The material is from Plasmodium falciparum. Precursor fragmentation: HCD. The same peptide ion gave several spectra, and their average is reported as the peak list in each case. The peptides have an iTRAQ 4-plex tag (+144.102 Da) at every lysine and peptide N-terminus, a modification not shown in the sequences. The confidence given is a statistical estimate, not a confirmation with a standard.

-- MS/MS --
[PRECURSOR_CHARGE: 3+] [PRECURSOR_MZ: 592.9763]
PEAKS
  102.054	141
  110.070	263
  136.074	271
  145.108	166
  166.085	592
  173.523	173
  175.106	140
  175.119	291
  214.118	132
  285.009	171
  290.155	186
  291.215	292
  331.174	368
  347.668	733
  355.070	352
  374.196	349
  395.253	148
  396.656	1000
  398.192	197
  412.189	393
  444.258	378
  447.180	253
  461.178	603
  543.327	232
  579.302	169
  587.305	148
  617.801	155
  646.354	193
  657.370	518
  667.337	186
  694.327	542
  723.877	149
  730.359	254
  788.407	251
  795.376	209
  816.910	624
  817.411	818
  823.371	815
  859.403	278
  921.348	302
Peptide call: GEIVNMLEGSGRQSR
Confidence: 99%
Other candidates: none in contention
Chemical formula: C69[13C]3H125N24[15N]O25S | Share of listed intensity explained: 29% | Bonds covered: 7 of 14
Peak annotations: immonium E (102.054), tag ion (145.108), y1 (175.119), b2 (331.174), y7++ (374.196), b3 (444.258), b4 (543.327), p-NH3+++ (587.305), y11++ (617.801), b5 (657.370), y12++ (667.337), y13++ (723.877), y7-NH3 (730.359), b6 (788.407), y8-NH3 (859.403)